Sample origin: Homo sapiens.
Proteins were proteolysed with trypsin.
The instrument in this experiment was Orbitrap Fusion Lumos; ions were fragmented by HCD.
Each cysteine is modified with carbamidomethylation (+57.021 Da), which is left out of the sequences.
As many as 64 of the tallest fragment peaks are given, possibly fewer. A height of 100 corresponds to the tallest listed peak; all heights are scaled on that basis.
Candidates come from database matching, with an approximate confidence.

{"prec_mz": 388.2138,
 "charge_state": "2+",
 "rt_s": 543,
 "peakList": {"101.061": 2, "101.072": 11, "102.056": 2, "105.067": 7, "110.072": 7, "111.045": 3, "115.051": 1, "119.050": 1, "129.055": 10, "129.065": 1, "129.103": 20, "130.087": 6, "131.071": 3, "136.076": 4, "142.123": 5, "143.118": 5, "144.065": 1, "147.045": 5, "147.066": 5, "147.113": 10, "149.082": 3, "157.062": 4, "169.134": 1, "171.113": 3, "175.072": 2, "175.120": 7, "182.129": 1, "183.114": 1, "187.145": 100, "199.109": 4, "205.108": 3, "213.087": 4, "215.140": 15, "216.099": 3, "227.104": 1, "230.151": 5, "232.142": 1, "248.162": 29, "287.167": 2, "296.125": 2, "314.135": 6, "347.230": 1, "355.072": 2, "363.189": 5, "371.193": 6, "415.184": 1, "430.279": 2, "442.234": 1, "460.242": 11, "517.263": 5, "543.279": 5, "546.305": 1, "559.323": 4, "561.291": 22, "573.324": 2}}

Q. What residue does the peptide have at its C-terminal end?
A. K, lysine.

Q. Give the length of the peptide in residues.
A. Number of residues: 7.

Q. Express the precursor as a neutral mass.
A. 774.413 Da, found by subtracting 1.00728 from the m/z and multiplying the difference by 2.

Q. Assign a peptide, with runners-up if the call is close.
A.
* TITPDTK - 99%

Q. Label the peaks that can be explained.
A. 129.103 [y1-H2O], 130.087 [y1-NH3], 147.113 [y1], 171.113 [int(TP-CO)], 187.145 [a2], 199.109 [int(TP)], 213.087 [int(PD)], 215.140 [b2], 230.151 [y2-H2O], 248.162 [y2], 296.125 [int(TPD-H2O)], 314.135 [int(TPD)], 363.189 [y3], 415.184 [int(TPDT)], 442.234 [y4-H2O], 460.242 [y4], 543.279 [y5-H2O], 561.291 [y5]

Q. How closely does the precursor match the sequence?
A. m/z calculated: 388.2134. Resulting error: +0.9 ppm.

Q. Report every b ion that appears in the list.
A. b2.

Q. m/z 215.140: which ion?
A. m/z 215.140 corresponds to b2, i.e. the first 2 residues (TI), charge 1+.

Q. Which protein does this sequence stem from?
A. Msx2-interacting protein (SPEN, Q96T58), residues 1439 to 1445.